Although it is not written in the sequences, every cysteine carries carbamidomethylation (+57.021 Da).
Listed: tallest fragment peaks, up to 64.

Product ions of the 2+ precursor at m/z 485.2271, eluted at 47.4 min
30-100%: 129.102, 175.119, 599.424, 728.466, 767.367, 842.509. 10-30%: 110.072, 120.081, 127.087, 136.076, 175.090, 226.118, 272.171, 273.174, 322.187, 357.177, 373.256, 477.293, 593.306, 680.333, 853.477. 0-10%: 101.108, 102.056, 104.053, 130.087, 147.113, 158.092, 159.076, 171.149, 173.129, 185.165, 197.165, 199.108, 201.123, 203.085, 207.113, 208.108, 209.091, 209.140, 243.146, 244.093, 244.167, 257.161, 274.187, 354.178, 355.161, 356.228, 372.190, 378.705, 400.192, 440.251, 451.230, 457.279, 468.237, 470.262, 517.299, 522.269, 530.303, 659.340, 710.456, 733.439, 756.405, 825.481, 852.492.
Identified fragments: Imm-E (102.056); Imm-M (104.053); Imm-F (120.081); y1-NH3+ (158.092); a2+ (175.090); y1+ (175.119); b2+ (203.085); y2+ (322.187); y3+ (451.230); y4+ (522.269); y5+ (593.306); y6+ (680.333); y7+ (767.367)
Rank 1: AMSSAAEFR (confidence 0.99)
Mods: none
Mass error: +1.1 ppm
Bond coverage: 7 of 8
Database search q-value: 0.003
Protein: Pur-alpha (DPMN_006504, A0A9D4MUA2)
Residues: 75-83
Termini: one end was not made by the enzyme

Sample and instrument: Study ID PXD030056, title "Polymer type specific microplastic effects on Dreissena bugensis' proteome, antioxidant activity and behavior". The biological material was derived from Dreissena rostriformis bugensis. Sample details: material: digestive gland. Protein digestion was performed with trypsin. Measured on Q Exactive HF-X.